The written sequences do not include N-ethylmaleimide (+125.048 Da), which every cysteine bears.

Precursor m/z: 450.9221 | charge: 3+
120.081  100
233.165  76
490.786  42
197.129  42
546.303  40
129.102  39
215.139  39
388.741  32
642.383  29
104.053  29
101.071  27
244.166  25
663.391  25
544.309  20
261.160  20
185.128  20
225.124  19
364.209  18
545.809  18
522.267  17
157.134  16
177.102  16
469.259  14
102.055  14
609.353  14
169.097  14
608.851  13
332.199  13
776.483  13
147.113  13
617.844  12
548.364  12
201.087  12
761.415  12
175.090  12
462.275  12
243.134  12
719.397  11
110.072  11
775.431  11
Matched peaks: y1+ +R(+10) at 185.13 | y4+ +NIK(+8) at 548.36 | y5+ +D at 663.39 | y5++ at 332.20 | y6+ +L at 776.48 | y6++ at 388.74 | y7++ +F at 462.28 | y8++ +G at 490.79 | b2+ +EL at 243.13 | y9-H2O++ at 545.81 | y9-NH3++ at 546.30 | b2-H2O+ at 225.12 | a1+ at 102.06 | a2+ at 215.14 | FL-CO internal at 233.17 | FL internal at 261.16 | immonium Q at 101.07 | immonium F at 120.08
Possible identities: {"ELQGFLDNIK(+8)R(+10)": 0.99}
Chemical formula: C47[13C]12H97N11[15N]6O18; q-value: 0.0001; Protein: Negative elongation factor B (NELF-B, Q9Y113); Position in protein: 290-300; Neutral mass: 1349.744 Da

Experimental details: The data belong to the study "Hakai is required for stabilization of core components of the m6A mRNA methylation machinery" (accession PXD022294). Organism of origin: Drosophila melanogaster. Conditions of this sample: strain: S2R+; material: cells; silac mix: Hakai knockdown (heavy) vs lacZ control knockdown (light), forward. The protein sample was treated with trypsin for digestion. MS/MS on Q Exactive Plus, fragmentation by HCD.